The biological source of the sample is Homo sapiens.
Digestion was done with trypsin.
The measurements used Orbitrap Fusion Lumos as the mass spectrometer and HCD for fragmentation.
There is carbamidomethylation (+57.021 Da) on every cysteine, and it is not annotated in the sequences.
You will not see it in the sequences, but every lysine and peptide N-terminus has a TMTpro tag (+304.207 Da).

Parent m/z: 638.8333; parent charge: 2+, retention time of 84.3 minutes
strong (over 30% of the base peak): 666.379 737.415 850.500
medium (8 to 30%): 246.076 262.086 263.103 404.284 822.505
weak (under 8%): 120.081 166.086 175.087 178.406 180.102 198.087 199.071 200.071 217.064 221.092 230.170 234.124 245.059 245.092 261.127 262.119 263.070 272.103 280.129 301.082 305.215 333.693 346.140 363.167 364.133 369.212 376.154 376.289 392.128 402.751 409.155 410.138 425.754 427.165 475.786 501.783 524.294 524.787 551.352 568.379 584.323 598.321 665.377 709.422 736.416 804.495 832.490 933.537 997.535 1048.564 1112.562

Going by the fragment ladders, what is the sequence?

At charge 2+, a precursor m/z of 638.8333 gives a neutral mass of 1275.652 Da.

Beginning at water plus a proton (19.018), read the y ions from the C-terminus:
y1 166.086: +147.068 = F
y2 280.129: +114.043 = N
y3 427.165: +147.036 = M(+15.99)
Beyond the last y ion, up to the whole peptide (MH+): 849.49 = residues not identified by this step

b ladder from the N-terminus, baseline proton = 1.007:
b1 404.284: +403.277 = V with the terminal +304.21
b2 551.352: +147.068 = F
b3 666.379: +115.027 = D
b4 737.415: +71.036 = A
b5 850.500: +113.085 = L/I
b6 997.535: +147.035 = M(+15.99)
Difference between MH+ less water and the last b ion: 261.11 = a gap that could be F + N

Sequence matched: VFDAIM(ox)NF (theoretical mass 1275.649 Da). The steps do not tell L from I, so the letters chosen there are not shown by the ladders.

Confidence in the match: 99%
Fragment matches:
* 166.086 = y1
* 280.129 = y2
* 427.165 = y3
* 404.284 = b1
* 551.352 = b2
* 666.379 = b3
* 737.415 = b4
* 850.500 = b5
* 997.535 = b6
* 262.119 = y2-H2O
* 263.103 = y2-NH3
* 363.167 = y3-CH4SO
* 409.155 = y3-H2O
* 410.138 = y3-NH3
* 832.490 = b5-H2O
* 933.537 = b6-CH4SO
* 376.289 = a1
* 709.422 = a4
* 822.505 = a5
* 261.127 = IM(ox) internal
* 262.086 = M(ox)N internal
* 120.081 = immonium F
* 305.215 = tag ion